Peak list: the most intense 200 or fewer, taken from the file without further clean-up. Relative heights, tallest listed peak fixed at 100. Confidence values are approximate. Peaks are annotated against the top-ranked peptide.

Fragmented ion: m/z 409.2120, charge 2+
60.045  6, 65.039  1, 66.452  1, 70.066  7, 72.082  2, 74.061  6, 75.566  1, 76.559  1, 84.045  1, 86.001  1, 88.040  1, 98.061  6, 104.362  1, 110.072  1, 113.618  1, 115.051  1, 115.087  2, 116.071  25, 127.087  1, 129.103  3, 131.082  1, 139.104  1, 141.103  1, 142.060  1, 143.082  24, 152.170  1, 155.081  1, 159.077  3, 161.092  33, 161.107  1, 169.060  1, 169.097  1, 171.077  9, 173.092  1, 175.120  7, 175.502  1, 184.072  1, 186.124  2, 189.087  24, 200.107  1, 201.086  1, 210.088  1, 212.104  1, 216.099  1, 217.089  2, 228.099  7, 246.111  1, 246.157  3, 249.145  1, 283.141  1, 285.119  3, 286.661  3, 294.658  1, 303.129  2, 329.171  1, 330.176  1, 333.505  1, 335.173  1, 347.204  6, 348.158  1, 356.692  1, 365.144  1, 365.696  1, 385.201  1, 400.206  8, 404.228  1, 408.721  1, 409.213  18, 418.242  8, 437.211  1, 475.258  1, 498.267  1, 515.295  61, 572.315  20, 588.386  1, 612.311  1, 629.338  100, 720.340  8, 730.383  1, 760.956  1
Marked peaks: 60.045 -> a1 | 70.066 -> imm(P) | 74.061 -> imm(T) | 115.051 -> int(GG) | 127.087 -> int(GP-CO) | 131.082 -> int(TG-CO) | 141.103 -> int(PA-CO) | 155.081 -> int(GP) | 159.077 -> int(TG) | 161.092 -> a2 | 169.097 -> int(PA) | 171.077 -> b2-H2O | 173.092 -> int(AT) | 175.120 -> y1 | 189.087 -> b2 | 212.104 -> int(GGP) | 216.099 -> int(TGG) | 228.099 -> b3-H2O | 246.111 -> b3 | 246.157 -> y2 | 249.145 -> y5-H2O²⁺ | 283.141 -> int(GGPA) | 285.119 -> b4-H2O | 286.661 -> y6²⁺ | 303.129 -> b4 | 347.204 -> y3 | 356.692 -> y8-H2O²⁺ | 365.696 -> y8²⁺ | 400.206 -> p-H2O²⁺ | 409.213 -> p²⁺ | 418.242 -> y4 | 498.267 -> y5-NH3 | 515.295 -> y5 | 572.315 -> y6 | 612.311 -> y7-NH3 | 629.338 -> y7 | 730.383 -> y8
Match: STGGPATAR (0.99)
Modified residues: none
Precursor mass error: +0.6 ppm
Backbone bonds with an ion: 8 of 8
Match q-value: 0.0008
Precursor neutral mass: 816.409 Da
Order not fixed by the main ion series: none

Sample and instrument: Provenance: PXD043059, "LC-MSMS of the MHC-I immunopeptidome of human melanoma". Species of origin: Homo sapiens. Conditions of this sample: extract: MHC class I immunoprecipitated peptides. Take into account that no protease digestion was applied to these peptides. The instrument was orbitrap.